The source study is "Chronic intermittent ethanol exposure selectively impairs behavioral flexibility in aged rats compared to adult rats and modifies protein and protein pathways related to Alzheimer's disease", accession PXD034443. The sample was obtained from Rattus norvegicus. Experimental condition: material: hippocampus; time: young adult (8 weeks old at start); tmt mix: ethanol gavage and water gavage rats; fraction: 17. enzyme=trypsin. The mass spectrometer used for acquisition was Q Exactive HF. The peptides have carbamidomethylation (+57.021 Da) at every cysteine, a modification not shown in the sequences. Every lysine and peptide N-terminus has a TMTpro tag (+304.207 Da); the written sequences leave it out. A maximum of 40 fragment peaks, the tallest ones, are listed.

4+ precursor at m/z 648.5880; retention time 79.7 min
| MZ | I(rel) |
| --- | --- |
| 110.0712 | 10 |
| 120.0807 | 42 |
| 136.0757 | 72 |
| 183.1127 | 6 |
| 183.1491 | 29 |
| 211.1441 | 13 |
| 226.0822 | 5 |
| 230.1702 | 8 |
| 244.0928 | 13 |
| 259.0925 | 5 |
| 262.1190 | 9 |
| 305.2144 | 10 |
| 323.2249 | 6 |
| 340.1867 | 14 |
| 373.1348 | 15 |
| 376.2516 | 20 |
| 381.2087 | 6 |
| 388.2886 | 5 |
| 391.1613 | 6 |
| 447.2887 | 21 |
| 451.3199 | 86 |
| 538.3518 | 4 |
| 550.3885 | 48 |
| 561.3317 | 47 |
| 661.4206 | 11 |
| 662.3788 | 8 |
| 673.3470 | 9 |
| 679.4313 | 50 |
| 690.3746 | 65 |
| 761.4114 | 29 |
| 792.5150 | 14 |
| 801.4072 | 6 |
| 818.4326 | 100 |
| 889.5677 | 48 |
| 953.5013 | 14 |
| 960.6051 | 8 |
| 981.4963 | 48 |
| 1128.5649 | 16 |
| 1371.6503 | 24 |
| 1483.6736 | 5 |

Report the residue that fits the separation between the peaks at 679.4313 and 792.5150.
The gap comes to 113.0837. The residue that fits is leucine or isoleucine (L/I), residue mass 113.0841.

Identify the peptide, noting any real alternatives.
AANEAGYFNEEMAPIEVK
Certainty: very strong, 99%
Also possible: none found

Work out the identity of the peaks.
immonium F 120.08
immonium Y 136.08
internal-PI-CO 183.15
internal-PI 211.14
internal-NE-H2O 226.08
internal-NE 244.09
internal-EE 259.09
internal-FN 262.12
cleaved tag 305.21
internal-PIE 340.19
internal-NEE 373.13
b1 376.25
internal-FNE 391.16
b2 447.29
y1 451.32
y2 550.39
b3 561.33
y3-H2O 661.42
a4 662.38
b4-NH3 673.35
y3 679.43
b4 690.37
b5 761.41
y4 792.52
b6-NH3 801.41
b6 818.43
y5 889.57
a7 953.50
y6 960.61
b7 981.50
b8 1128.56
b10 1371.65
b11-NH3 1483.67

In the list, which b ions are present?
b1, b2, b3, b4, b5, b6, b7, b8 and b10.

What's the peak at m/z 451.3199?
Identity of m/z 451.3199: y1 - the last residue (K), charge 1+.

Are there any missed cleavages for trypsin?
None were missed.

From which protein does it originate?
3-ketoacyl-CoA thiolase, mitochondrial (Acaa2, P13437), residues 192 to 209.